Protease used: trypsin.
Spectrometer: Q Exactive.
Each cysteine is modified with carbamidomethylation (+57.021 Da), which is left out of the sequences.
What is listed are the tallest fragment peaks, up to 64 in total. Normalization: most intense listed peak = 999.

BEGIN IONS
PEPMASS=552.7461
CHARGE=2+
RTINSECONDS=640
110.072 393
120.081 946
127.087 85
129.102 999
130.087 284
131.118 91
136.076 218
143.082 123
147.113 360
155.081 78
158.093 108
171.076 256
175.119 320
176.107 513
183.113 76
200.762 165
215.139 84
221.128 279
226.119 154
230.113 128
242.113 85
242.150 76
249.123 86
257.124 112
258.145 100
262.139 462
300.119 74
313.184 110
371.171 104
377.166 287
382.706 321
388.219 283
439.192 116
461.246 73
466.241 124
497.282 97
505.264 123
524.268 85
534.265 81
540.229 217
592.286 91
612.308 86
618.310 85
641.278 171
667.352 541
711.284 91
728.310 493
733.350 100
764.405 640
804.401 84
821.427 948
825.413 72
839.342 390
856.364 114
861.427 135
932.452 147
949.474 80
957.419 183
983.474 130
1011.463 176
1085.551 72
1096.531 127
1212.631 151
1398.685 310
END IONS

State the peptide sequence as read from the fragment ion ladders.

Precursor: m/z 552.7461; charge: 2+; neutral mass: 1103.478 Da.

y fragments, read from the C-terminus, starting with one water and one proton (19.018):
y1 147.113: +128.095 = K
y2 262.139: +115.026 = D
y3 377.166: +115.027 = D
y4 540.229: +163.063 = Y
y5 641.278: +101.049 = T
y6 728.310: +87.032 = S
y7 856.364: +128.054 = Q
y8 957.419: +101.055 = T
Subtract the last y ion from the whole peptide (MH+): 147.07 = F

The match is the peptide FTQSTYDDK. Its calculated mass is 1103.477 Da.

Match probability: 99%
Marked peaks: 120.081 immonium F; 129.102 y1-H2O; 130.087 y1-NH3; 136.076 immonium Y; 147.113 y1; 221.128 a2; 249.123 b2; 262.139 y2; 377.166 y3; 540.229 y4; 641.278 y5; 711.284 y6-NH3; 728.310 y6; 839.342 y7-NH3; 856.364 y7; 957.419 y8